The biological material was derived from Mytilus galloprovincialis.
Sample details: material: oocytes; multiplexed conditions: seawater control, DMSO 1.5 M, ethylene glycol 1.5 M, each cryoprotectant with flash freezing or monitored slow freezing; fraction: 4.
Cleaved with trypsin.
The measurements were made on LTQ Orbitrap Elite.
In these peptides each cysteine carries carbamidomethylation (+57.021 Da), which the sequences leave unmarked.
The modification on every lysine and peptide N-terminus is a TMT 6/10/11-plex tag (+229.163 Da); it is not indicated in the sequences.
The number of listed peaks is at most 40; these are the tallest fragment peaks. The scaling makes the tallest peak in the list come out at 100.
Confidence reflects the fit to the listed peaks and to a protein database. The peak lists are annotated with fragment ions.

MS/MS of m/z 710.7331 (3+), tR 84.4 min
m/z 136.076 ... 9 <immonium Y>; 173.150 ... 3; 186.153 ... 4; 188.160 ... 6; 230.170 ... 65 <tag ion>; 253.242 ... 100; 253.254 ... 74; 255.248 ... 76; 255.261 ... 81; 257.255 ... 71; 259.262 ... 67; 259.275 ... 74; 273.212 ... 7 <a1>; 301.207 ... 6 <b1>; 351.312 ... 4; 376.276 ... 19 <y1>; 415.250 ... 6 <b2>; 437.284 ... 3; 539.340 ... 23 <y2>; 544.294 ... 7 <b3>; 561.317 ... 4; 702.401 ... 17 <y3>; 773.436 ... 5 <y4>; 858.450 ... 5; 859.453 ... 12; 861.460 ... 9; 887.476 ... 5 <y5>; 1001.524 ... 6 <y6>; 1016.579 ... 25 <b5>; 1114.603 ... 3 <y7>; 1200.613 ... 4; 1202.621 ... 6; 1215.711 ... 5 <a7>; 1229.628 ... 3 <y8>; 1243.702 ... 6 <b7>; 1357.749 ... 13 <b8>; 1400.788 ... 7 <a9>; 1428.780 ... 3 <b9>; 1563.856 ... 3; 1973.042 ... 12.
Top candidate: ANEKDINNAYYK (99%)
PTMs: only the fixed ones
Formula: C87[13C]12H155N20[15N]3O28
Calculated mass: 2129.1726 Da
Error: +2.3 ppm
Bond coverage: 11 of 11
Neutral mass: 2129.177 Da